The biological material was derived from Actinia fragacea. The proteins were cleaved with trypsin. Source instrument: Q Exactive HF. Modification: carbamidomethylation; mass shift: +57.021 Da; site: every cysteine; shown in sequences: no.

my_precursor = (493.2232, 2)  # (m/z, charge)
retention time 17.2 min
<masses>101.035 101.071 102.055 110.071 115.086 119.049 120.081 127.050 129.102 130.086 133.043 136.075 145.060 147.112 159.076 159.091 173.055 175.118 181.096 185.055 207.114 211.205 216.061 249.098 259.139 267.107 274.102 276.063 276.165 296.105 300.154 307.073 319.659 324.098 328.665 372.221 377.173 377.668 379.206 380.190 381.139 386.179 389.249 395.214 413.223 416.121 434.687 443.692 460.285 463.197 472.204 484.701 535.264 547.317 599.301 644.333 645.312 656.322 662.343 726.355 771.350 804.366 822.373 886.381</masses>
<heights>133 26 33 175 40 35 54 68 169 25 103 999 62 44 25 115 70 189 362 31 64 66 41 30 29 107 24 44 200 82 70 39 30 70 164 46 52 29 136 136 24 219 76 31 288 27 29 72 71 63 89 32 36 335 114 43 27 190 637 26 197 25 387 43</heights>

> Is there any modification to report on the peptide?
No.

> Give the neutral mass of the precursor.
Result 984.432 Da; calc: (m/z − 1.00728) × 2.

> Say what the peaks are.
imm C(cam) at 133.043, imm Y at 136.075, internal SA at 159.076, y1 at 175.118, y2-NH3 at 259.139, internal DSA at 274.102, internal CD at 276.063, y2 at 276.165, a2 at 296.105, b2 at 324.098, y3-NH3 at 372.221, y3 at 389.249, y4 at 460.285, y5 at 547.317, y6-H2O at 644.333, y6-NH3 at 645.312, y6 at 662.343, y7-H2O at 804.366, y7 at 822.373

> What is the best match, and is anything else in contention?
{"YCDSALTR": "almost certain"}

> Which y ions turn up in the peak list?
y1, y2, y3, y4, y5, y6 and y7.

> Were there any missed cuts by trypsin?
None were missed.

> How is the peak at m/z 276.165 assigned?
m/z 276.165 represents y2, namely the last 2 residues (TR), charge 1+.

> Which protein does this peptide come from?
Papilin-like (LOC116304790, A0A6P8IU41, Actinia tenebrosa), residues 173 to 180.